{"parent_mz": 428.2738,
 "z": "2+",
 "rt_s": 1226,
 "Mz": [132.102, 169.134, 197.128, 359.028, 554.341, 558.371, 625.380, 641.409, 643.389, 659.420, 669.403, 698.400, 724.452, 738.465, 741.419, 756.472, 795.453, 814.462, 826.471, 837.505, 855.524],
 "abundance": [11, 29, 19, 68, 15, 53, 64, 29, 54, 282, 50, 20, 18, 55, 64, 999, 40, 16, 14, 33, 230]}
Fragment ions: y1 (132.10), y5 (558.37), y6 (659.42), y7 (756.47), b2 (197.13), b7 (724.45), y6-18 (641.41), y7-18 (738.47), a2 (169.13), internal PTARK (554.34), internal PTARKA (625.38)
First choice: VPTARKAL [secure, 99%]
PTMs: none
Elemental formula: C38H70N12O10
Calculated mass: 854.5338 Da
Backbone bonds with an ion: 4 of 7
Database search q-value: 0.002
From protein: Stalled ribosome sensor GCN1 (GCN1, Q92616)
Neutral mass: 854.533 Da
Order not shown by the fragments: A4-A7

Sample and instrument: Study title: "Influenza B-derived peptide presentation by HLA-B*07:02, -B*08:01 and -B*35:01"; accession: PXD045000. Source organism: Homo sapiens. The spectra come from peptides that were not subjected to protease digestion. Acquisition was done on Q Exactive.